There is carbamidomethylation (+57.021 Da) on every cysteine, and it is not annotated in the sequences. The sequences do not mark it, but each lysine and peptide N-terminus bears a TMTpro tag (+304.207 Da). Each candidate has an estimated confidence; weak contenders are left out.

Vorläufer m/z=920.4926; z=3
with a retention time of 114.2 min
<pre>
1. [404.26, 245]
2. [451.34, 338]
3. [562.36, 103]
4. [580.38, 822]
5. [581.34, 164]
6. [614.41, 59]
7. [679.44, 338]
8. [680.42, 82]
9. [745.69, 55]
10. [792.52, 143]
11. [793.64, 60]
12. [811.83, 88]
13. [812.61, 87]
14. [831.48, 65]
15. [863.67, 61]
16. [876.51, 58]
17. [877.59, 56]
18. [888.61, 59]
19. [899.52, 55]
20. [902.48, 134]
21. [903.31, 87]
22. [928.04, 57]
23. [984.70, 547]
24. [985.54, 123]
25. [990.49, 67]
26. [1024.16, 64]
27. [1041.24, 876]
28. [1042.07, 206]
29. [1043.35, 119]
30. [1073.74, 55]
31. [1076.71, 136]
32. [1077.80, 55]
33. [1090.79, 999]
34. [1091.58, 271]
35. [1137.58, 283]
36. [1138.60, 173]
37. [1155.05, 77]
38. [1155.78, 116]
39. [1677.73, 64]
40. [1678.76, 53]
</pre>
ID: VPTWSDFPSWAM[+15.9949]ELLVEK (0.90)
Mods: oxidation on M12 | Elemental formula: C117[13C]14H197N23[15N]4O35S | Monoisotopic mass: 2758.4537 Da | Bonds covered: 9 of 17 | Taxon: Homo sapiens | Neutral mass: 2758.456 Da
Annotation: 404.26 [b1]; 451.34 [y1]; 562.36 [y2-H2O]; 580.38 [y2]; 581.34 [y2 iso1]; 679.44 [y3]; 680.42 [y3 iso1]; 792.52 [y4]; 793.64 [y4 iso1]; 811.83 [y11++]; 863.67 [b12++]; 876.51 [y12-H2O++]; 888.61 [y5-NH3]; 928.04 [b13++]; 984.70 [b14++]; 990.49 [b6]; 1041.24 [b15++]; 1090.79 [b16++]; 1137.58 [b7]; 1138.60 [b7 iso1]; 1155.05 [b17++]

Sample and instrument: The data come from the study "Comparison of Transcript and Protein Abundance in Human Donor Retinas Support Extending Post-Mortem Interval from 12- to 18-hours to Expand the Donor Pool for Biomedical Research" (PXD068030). This sample is of Homo sapiens origin. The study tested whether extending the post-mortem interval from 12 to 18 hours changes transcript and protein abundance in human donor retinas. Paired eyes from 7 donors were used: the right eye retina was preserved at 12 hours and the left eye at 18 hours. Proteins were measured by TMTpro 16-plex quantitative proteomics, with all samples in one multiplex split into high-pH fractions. Conditions of this sample: material: retina (macular punch inferior to fovea); mixed in multiplex: post-mortem interval 12 h and 18 h, 7 donors; fraction: high pH fraction 33% acetonitrile. Proteins were cut into peptides with trypsin. Note that the data were acquired on Orbitrap Eclipse with CID fragmentation. Expect fragment mass errors of up to 0.5 m/z.